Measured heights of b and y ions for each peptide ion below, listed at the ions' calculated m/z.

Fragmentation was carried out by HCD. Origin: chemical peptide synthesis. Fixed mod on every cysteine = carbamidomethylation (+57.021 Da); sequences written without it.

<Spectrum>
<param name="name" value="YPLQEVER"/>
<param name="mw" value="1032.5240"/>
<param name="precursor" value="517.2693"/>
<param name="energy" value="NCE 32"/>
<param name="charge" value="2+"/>
<x>175.119 261.123 304.162 374.207 387.211 403.230 435.738 532.273 660.331 773.415 870.468</x>
<int>12 16 4 4 2 12 100 32 83 90 41</int>
<label>"y1" "b2" "y2" "b3" "y6++" "y3" "y7++" "y4" "y5" "y6" "y7"</label>
</Spectrum>

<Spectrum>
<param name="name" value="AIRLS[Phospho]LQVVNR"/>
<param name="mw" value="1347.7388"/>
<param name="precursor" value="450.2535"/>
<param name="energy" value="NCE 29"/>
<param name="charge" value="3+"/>
<x>175.119 185.128 289.162 341.230 388.230 487.299 615.357 862.455</x>
<int>15 40 14 5 58 100 4 3</int>
<label>"y1" "b2" "y2" "b3" "y3" "y4" "y5" "b7"</label>
</Spectrum>

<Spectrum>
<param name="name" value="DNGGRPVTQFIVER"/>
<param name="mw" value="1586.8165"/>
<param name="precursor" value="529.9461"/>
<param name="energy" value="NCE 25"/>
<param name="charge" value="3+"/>
<x>175.119 230.077 258.661 287.099 304.162 332.195 348.675 396.224 399.199 403.230 446.748 463.228 496.282 500.221 516.314 536.762 544.809 622.859 651.370 663.382 679.881 696.342 791.441 797.390 892.489 925.449 1072.517</x>
<int>5 18 4 2 7 7 2 2 3 39 2 6 6 2 43 6 1 2 12 46 100 5 9 5 2 8 4</int>
<label>"y1" "b2" "y4++" "b3" "y2" "y5++" "b7++" "y6++" "b8++" "y3" "y7++" "b9++" "y8++" "b5" "y4" "b10++" "y9++" "y10++" "y11++" "y5" "y12++" "b7" "y6" "b8" "y7" "b9" "b10"</label>
</Spectrum>